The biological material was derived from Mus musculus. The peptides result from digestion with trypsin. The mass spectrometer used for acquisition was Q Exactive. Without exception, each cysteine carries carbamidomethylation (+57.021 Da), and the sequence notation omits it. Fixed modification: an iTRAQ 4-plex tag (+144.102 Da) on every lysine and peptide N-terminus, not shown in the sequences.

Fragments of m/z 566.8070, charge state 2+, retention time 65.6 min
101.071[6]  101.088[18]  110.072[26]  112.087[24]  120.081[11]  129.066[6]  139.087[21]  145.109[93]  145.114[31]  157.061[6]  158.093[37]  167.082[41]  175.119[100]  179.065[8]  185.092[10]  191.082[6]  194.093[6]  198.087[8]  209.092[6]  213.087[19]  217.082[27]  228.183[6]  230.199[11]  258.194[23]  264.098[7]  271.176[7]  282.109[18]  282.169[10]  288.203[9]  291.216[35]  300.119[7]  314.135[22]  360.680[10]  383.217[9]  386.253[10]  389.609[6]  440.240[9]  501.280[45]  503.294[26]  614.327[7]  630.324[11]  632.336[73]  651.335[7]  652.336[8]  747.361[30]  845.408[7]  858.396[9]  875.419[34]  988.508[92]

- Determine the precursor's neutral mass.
  Neutral mass: 1131.599 Da; formula: (m/z − 1.00728) × 2.

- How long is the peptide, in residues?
  The peptide is 8 residues long.

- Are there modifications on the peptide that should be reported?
  Negative.

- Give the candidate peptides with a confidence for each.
  LQDETNLR
Conf.: firm

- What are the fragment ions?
  imm Q 101.071
imm R-NH3 112.087
intact tag 145.109
y1-NH3 158.093
y1 175.119
a1 230.199
b1 258.194
y2-NH3 271.176
y2 288.203
b2 386.253
b3 501.280
y4 503.294
y5-H2O 614.327
b4 630.324
y5 632.336
y6 747.361
b6 845.408
y7-NH3 858.396
y7 875.419

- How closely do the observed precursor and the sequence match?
  The expected m/z is 566.8076, making the error -1.0 ppm.

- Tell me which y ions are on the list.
  y1, y2, y4, y5, y6 and y7.

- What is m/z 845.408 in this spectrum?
  What appears at m/z 845.408 is b6, namely the first 6 residues (LQDETN), charge 1+.

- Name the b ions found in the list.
  b1, b2, b3, b4 and b6.